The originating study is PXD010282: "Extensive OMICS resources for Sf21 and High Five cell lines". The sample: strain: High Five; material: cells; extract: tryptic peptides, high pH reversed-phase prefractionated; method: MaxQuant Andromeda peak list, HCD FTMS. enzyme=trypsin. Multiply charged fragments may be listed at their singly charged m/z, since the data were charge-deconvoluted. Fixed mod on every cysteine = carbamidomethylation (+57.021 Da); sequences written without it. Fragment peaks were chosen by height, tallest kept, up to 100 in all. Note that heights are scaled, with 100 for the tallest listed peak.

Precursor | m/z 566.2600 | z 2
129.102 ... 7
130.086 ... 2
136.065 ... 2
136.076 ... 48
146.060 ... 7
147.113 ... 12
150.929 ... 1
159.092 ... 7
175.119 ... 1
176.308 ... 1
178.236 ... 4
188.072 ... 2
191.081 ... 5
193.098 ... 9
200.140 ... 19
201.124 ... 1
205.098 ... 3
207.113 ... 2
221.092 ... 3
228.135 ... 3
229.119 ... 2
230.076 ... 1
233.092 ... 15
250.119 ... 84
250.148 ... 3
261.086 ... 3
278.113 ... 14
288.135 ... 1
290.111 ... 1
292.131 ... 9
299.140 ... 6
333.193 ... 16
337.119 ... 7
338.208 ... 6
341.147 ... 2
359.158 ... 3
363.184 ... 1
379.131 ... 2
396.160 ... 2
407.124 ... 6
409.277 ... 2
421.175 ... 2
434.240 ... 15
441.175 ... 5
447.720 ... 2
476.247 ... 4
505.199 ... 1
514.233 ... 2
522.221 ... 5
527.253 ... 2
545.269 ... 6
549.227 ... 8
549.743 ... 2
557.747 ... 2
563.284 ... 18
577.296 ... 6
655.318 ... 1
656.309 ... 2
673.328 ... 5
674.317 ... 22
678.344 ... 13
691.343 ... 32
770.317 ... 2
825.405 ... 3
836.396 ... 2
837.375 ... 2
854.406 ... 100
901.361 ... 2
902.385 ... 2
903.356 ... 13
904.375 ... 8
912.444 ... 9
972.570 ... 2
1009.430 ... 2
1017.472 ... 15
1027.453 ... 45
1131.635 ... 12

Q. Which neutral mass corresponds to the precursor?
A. (m/z − 1.00728) × 2 = 1130.505 Da.

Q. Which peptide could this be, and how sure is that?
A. NYYQETWK - 99%

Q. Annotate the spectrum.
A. y1 147.113 | y2 333.193 | y3 434.240 | y4 563.284 | y5 691.343 | y6 854.406 | y7 1017.472 | b2 278.113 | b3 441.175 | y1-H2O 129.102 | y1-NH3 130.086 | y4-H2O 545.269 | y5-H2O 673.328 | y5-NH3 674.317 | y6-H2O 836.396 | y6-NH3 837.375 | b2-NH3 261.086 | a2 250.119 | precursor-NH3(2+) 557.747 | int(TW) 288.135 | int(YQ) 292.131 | int(QET-H2O) 341.147 | int(QET) 359.158 | int(YQE) 421.175 | int(YQET) 522.221 | Imm-Y 136.076 | Imm-W 159.092

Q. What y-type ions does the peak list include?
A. y1, y2, y3, y4, y5, y6 and y7.

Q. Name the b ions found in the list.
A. b2 and b3.